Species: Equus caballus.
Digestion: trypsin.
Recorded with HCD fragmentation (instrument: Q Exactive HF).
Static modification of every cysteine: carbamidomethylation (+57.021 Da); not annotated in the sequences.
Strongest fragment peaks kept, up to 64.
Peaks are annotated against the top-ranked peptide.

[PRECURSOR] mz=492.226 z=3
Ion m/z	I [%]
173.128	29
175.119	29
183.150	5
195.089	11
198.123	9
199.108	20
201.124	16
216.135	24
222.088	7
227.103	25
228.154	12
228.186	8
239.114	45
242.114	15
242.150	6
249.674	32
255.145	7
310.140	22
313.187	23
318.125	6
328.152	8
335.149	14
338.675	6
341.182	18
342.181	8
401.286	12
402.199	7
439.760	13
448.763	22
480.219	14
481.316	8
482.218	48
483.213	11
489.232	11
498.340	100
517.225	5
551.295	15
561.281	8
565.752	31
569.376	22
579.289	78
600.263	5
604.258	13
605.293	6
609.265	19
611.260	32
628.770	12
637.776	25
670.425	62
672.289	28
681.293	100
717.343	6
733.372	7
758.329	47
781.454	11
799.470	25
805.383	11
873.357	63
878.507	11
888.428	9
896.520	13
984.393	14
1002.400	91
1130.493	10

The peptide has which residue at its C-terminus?
Arginine, symbol R.

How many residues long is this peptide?
Peptide length = 12 residues.

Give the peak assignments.
y1 +R (175.119) | y2 +C (335.149) | y3 +F (482.218) | y4 +E (611.260) | y5 +F (758.329) | y6 +D (873.357) | y7 +E (1002.400) | y8 +K (1130.493) | y8(2+) (565.752) | y9(2+) +S (609.265) | y10(2+) +G (637.776) | y11(2+) +S (681.293) | b2 +LS (201.124) | b7 (717.343) | y2-17 (318.125) | y7-18 (984.393) | y9-18(2+) (600.263) | y10-18(2+) (628.770) | y11-18(2+) (672.289) | a2 (173.128) | internal SK-18 (198.123) | internal SK (216.135) | internal GSKE (402.199)

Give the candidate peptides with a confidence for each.
LSGSKEDFEFCR (0.99)
Further peaks fit a co-eluting peptide: THPSGVPETAPLIR, 3+, precursor 492.27. Ions: b2 (239.114) | y3 (401.286) | b5 (480.219) | y4 (498.340) | y5 (569.376) | b6 (579.289) | y6 (670.425) | y7 (799.470) | b8 (805.383) | y8 (896.520)